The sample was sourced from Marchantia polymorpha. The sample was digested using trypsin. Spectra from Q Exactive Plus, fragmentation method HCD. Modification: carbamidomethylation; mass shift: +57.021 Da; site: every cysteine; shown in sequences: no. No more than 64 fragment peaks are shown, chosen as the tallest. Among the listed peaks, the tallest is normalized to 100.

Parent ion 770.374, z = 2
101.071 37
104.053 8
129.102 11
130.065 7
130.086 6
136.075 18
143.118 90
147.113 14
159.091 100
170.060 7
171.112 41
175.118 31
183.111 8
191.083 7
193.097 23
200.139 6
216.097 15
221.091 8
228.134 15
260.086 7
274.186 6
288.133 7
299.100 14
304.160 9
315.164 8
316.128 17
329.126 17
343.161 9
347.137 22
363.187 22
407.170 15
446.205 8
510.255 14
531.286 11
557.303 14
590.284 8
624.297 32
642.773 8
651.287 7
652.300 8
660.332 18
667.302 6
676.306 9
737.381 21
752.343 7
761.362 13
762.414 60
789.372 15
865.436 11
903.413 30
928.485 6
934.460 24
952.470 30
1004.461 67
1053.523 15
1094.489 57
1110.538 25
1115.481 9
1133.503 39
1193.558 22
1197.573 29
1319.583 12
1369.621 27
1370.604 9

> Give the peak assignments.
147.113 y1, 363.187 y3, 510.255 y4, 624.297 y5, 737.381 y6, 865.436 y7, 952.470 y8, 1053.523 y9, 1110.538 y10, 1197.573 y11, 1369.621 y13, 171.112 b2, 228.134 b3, 343.161 b4, 129.102 y1-H2O, 130.086 y1-NH3, 934.460 y8-H2O, 590.284 y11-H2O 2+, 676.306 y13-H2O 2+, 143.118 a2, 200.139 a3, 315.164 a4, 761.362 precursor-H2O 2+, 260.086 internal-GDS, 101.071 immonium Q

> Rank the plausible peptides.
GIGDSGTSQLNFSEK
Reliability: probable
Another precursor seems to contribute: GYWETNEENLER, charge 2, m/z 770.34; its peaks: 175.118 y1, 221.091 b2, 304.160 y2, 407.170 b3, 531.286 y4, 660.332 y5, 789.372 y6, 903.413 y7, 1004.461 y8, 1133.503 y9, 1319.583 y10